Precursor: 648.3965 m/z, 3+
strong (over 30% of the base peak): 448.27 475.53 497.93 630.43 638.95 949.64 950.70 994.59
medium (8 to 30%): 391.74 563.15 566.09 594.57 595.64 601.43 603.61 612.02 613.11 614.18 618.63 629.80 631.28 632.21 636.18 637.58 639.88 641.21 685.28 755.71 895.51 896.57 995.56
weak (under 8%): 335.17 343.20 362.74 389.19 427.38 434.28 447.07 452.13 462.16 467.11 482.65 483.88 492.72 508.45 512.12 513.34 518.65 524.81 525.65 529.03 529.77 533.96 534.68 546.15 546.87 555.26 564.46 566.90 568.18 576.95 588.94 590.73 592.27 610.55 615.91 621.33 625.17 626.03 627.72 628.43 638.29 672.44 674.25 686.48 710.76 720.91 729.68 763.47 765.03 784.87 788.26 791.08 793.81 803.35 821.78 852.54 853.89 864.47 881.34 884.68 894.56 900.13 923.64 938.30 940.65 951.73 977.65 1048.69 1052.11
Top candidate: HEVTFAPIVPPIVLALVK
How sure: 0.90
Mods: none; Elemental formula: C95H155N21O22; Calculated monoisotopic mass: 1942.1656 Da; Backbone bonds with an ion: 6 of 17; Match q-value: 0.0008; Taxon: Ceratopteris richardii; Precursor neutral mass: 1942.168 Da
Interpreted peaks: 391.74 [b7^2+] | 448.27 [b8^2+] | 475.53 [y9^2+] | 497.93 [b9^2+] | 629.80 [y12^2+] | 685.28 [b6] | 755.71 [y7] | 852.54 [y8] | 895.51 [b8] | 896.57 [b8 iso1] | 949.64 [y9] | 950.70 [y9 iso1] | 994.59 [b9] | 995.56 [b9 iso1] | 1048.69 [y10]

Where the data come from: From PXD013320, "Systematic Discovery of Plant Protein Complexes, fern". The sample was sourced from Ceratopteris richardii. Proteins were subjected to digestion with trypsin. The spectra were recorded on Orbitrap Fusion. MS2 resolution: low (0.5 m/z tolerance).